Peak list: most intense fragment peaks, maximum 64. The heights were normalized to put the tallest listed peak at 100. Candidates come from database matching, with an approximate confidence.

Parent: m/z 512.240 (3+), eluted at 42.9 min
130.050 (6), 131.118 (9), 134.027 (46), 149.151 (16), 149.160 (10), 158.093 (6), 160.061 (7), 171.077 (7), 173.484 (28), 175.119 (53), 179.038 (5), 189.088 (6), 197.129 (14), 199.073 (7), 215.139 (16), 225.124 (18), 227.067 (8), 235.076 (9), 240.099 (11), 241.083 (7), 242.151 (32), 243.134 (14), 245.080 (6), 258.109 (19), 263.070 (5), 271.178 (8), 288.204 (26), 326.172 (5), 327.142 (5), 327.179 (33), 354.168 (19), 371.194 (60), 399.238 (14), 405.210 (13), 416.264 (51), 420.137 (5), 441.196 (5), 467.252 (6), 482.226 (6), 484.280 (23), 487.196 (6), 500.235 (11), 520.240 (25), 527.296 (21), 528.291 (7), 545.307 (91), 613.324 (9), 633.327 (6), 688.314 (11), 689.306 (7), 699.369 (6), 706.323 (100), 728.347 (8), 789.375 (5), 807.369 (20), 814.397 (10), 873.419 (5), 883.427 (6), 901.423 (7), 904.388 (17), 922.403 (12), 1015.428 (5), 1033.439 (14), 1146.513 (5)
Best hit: IQELEDTC[Carboxymethyl]EQLR, very strong, 99%
Formula: C62H103N17O26S
Theoretical neutral mass: 1533.6981 Da
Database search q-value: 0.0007
Protein match: Paramyosin (MEDL_24660, A0A8S3RM96)
Location: 323-334
Protein's organism: Mytilus edulis
Precursor neutral mass: 1533.698 Da
Stretches of unproven order: I1-Q2
Annotated peaks:
130.050 6 unknown
131.118 9 unknown
134.027 46 unknown
149.151 16 unknown
149.160 10 unknown
158.093 6 y1-NH3+
160.061 7 unknown
171.077 7 unknown
173.484 28 unknown
175.119 53 y1+
179.038 5 unknown
189.088 6 unknown
197.129 14 unknown
199.073 7 unknown
215.139 16 int(EL-CO)
225.124 18 b2-NH3+
227.067 8 int(ED-H2O)
235.076 9 int(TC[Carboxymethyl]-CO)
240.099 11 int(QE-H2O)
241.083 7 unknown
242.151 32 b2+
243.134 14 int(EL)
245.080 6 int(ED)
258.109 19 int(QE)
263.070 5 int(TC[Carboxymethyl])
271.178 8 y2-NH3+
288.204 26 y2+
326.172 5 unknown
327.142 5 unknown
327.179 33 unknown
354.168 19 b3-NH3+
371.194 60 b3+
399.238 14 y3-NH3+
405.210 13 unknown
416.264 51 y3+
420.137 5 unknown
441.196 5 unknown
467.252 6 b4-NH3+
482.226 6 unknown
484.280 23 b4+
487.196 6 unknown
500.235 11 int(QELE)
520.240 25 unknown
527.296 21 y4-H2O+
528.291 7 unknown
545.307 91 y4+
613.324 9 b5+
633.327 6 unknown
688.314 11 y5-H2O+
689.306 7 unknown
699.369 6 unknown
706.323 100 y5+
728.347 8 b6+
789.375 5 unknown
807.369 20 y6+
814.397 10 unknown
873.419 5 unknown
883.427 6 unknown
901.423 7 unknown
904.388 17 y7-H2O+
922.403 12 y7+
1015.428 5 unknown
1033.439 14 y8-H2O+
1146.513 5 y9-H2O+

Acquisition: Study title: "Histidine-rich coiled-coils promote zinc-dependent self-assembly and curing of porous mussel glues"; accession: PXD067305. The specimen is from Mytilus edulis. Gel bands reduced with DTT, alkylated with iodoacetic acid, trypsin digested; nano-LC on Acclaim PepMap C18, 3 h 2-35% acetonitrile gradient; Orbitrap Fusion, MS1 120,000 resolution, HCD MS2 at top speed. Cleaved with trypsin. Instrument | Orbitrap Fusion.